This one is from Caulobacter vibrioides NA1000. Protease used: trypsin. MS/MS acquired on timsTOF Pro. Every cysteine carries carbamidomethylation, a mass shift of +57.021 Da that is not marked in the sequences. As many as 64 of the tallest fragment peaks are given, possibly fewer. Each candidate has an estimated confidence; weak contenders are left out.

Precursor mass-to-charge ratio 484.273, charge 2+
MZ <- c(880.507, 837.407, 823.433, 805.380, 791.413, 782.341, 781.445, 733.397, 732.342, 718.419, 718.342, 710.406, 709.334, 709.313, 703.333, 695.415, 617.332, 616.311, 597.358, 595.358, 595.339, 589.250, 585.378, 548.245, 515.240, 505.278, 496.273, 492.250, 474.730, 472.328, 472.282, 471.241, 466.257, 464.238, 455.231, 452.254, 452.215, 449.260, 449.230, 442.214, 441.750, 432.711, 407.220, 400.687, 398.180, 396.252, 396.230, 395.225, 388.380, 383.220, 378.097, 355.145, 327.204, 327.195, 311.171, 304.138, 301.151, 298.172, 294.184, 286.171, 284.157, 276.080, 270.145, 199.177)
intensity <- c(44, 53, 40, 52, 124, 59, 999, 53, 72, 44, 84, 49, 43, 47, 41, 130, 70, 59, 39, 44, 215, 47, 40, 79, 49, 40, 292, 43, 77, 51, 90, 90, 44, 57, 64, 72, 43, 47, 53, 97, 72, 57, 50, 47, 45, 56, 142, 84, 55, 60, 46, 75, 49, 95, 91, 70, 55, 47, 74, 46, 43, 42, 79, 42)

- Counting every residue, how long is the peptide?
  It contains 9 residues.

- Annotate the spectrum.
  294.184 -> y2 +FK; 395.225 -> y3 +T; 496.273 -> y4 +T; 595.339 -> y5 +V; 298.172 -> y5(2+); 781.445 -> y7 +SV; 880.507 -> y8 +V; 472.282 -> b5

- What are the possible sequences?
  SVSVVTTFK
Probability: 0.99